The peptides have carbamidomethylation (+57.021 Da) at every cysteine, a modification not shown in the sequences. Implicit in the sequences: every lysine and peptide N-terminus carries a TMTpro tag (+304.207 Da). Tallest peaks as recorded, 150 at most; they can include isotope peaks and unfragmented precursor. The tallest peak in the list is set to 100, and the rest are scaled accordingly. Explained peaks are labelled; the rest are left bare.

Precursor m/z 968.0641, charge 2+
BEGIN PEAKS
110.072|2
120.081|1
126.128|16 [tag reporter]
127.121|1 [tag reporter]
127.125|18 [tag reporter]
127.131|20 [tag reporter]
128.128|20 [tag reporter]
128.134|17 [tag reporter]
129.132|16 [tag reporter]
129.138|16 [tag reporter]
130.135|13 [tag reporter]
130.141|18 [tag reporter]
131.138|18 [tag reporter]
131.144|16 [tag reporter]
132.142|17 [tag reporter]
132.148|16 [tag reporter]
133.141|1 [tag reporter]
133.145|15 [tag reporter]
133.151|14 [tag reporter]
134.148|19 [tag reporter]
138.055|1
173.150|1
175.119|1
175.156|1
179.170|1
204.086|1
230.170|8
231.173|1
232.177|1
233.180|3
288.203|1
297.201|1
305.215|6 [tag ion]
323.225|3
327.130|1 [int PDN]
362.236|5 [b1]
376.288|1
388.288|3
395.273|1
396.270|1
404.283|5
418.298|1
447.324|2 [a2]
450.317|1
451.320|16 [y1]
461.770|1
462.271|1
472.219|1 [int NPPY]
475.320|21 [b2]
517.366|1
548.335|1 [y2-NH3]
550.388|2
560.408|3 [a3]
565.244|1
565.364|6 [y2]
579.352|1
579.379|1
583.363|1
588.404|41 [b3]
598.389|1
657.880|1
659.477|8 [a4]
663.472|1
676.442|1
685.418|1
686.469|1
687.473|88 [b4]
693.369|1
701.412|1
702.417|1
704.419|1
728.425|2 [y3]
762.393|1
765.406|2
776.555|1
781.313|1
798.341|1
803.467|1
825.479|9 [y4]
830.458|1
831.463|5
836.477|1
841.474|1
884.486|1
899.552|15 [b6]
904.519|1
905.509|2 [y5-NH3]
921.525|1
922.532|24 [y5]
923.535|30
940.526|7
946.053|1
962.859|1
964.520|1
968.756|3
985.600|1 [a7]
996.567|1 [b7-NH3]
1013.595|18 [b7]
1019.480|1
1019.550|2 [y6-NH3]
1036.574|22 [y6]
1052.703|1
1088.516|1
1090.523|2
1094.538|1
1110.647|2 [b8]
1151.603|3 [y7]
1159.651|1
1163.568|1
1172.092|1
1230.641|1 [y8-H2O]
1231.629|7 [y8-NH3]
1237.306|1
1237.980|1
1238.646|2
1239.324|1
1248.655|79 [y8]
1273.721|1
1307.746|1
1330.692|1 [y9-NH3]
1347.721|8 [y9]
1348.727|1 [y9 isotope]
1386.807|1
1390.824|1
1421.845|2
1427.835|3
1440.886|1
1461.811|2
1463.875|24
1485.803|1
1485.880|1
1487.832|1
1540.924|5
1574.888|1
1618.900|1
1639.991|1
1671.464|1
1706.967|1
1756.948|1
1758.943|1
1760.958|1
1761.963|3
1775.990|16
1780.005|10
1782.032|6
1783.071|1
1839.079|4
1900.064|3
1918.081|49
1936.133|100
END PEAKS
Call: GLLVPDNPPYNK
Reliability: 99%
Error: +0.7 ppm | Protein: E2 ubiquitin-conjugating enzyme (UBE2L6, A0A9F2KVP5) | Organism: Python bivittatus

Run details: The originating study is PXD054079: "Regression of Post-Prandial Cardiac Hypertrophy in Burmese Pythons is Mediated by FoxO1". Biological source: Python bivittatus. Conditions of this sample: material: heart ventricle tissue; mixed: pooled feeding timepoints (TMT multiplex). The digesting enzyme was trypsin. Spectra were acquired on Q Exactive HF-X. The software merged each recognised isotope cluster into one peak at charge 1.